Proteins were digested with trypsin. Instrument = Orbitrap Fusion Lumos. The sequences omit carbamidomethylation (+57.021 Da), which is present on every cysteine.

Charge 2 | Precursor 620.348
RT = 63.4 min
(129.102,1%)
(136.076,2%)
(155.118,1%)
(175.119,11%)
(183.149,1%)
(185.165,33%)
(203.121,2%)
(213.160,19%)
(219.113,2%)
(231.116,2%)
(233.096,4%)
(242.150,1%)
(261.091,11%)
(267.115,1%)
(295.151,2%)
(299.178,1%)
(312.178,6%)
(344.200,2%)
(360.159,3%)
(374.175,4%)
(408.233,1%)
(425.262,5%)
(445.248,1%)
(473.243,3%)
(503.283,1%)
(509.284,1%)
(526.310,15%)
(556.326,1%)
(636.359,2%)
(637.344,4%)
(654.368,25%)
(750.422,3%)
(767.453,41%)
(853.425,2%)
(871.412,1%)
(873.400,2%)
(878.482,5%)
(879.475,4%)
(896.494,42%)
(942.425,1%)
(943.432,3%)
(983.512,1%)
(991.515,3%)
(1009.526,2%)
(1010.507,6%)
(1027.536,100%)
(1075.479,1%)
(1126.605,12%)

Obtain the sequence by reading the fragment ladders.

The precursor, m/z 620.348 with charge state 2+, has neutral mass 1238.681 Da.

Here is the y series, read from the C-terminus and starting from water plus a proton (19.018):
y1 175.119: +156.101 = R
y2 312.178: +137.059 = H
y3 425.262: +113.084 = L/I
y4 526.310: +101.048 = T
y5 654.368: +128.058 = Q
y6 767.453: +113.085 = L/I
y7 896.494: +129.041 = E
y8 1027.536: +131.042 = M
y9 1126.605: +99.069 = V
Going from the last y ion to the whole peptide (MH+): 113.08 = L/I

b series | from N-terminus | start H+ (1.007):
b2 213.160: +212.153 = perhaps L/I + V (order unknown)
b3 344.200: +131.040 = M
b4 473.243: +129.043 = E

Answer: the peptide is LVMELQTLHR, with calculated mass 1238.681 Da. The ladders do not distinguish L from I.

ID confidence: almost certain
Explained peaks: 175.119 is y1; 185.165 is a2; 203.121 is internal-VM-CO; 213.160 is b2; 231.116 is internal-VM; 233.096 is internal-ME-CO; 242.150 is internal-LQ; 261.091 is internal-ME; 295.151 is y2-NH3; 312.178 is y2; 344.200 is b3; 360.159 is internal-VME; 374.175 is internal-MEL; 408.233 is y3-NH3; 425.262 is y3; 445.248 is a4; 473.243 is b4; 509.284 is y4-NH3; 526.310 is y4; 636.359 is y5-H2O; 637.344 is y5-NH3; 654.368 is y5; 750.422 is y6-NH3; 767.453 is y6; 878.482 is y7-H2O; 879.475 is y7-NH3; 896.494 is y7; 1009.526 is y8-H2O; 1010.507 is y8-NH3; 1027.536 is y8; 1126.605 is y9